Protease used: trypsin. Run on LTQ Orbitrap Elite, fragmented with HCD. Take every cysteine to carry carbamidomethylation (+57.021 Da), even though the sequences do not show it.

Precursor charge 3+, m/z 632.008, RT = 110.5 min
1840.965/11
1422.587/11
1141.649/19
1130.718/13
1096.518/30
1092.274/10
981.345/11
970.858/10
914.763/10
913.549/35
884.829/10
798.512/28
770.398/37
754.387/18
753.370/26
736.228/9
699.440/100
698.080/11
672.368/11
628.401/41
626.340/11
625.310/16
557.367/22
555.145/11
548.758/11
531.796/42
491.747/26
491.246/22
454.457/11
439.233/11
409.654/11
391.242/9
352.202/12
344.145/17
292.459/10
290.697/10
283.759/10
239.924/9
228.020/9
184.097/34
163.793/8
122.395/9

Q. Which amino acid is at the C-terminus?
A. Lysine, i.e. K.

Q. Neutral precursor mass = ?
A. Neutral mass: 1893.002 Da; formula: (m/z − 1.00728) × 3.

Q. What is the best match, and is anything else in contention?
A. HTLSWQK(+100.02)DVAAPVTLK 0.99

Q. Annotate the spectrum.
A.
* 344.145 = int. K(+100.02)D
* 352.202 = b3
* 391.242 = y8-NH3^2
* 439.233 = b4
* 491.246 = b7^2
* 491.747 = b7^2 isotope
* 548.758 = b8^2
* 557.367 = y5
* 625.310 = b5
* 626.340 = precursor-NH3^3
* 628.401 = y6
* 699.440 = y7
* 753.370 = b6
* 798.512 = y8
* 913.549 = y9
* 1096.518 = b8
* 1141.649 = y10